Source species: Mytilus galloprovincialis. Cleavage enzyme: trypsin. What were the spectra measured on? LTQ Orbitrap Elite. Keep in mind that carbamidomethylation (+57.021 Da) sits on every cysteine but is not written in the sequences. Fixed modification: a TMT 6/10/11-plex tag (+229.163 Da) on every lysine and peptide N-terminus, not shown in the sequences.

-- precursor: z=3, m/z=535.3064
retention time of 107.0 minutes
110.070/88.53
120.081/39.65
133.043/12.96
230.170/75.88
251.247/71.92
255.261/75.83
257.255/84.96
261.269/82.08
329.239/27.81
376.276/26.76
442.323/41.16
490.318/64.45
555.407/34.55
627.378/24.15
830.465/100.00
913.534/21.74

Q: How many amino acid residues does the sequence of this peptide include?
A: 9 amino acid residues.

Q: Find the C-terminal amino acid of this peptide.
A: K = lysine.

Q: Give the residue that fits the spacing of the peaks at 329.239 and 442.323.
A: Peak-to-peak difference 113.084; matches leucine or isoleucine (L/I), residue mass 113.084.

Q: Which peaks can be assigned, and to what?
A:
- b5, 830.47
- imm(H), 110.07
- cleaved tag, 230.17
- y2, 490.32
- b2, 442.32
- imm(F), 120.08
- b3, 555.41
- b1, 329.24
- y1, 376.28
- y3, 627.38
- imm(C(cam)), 133.04

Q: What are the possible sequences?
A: VILCDFHNK
Confidence: firm, 99%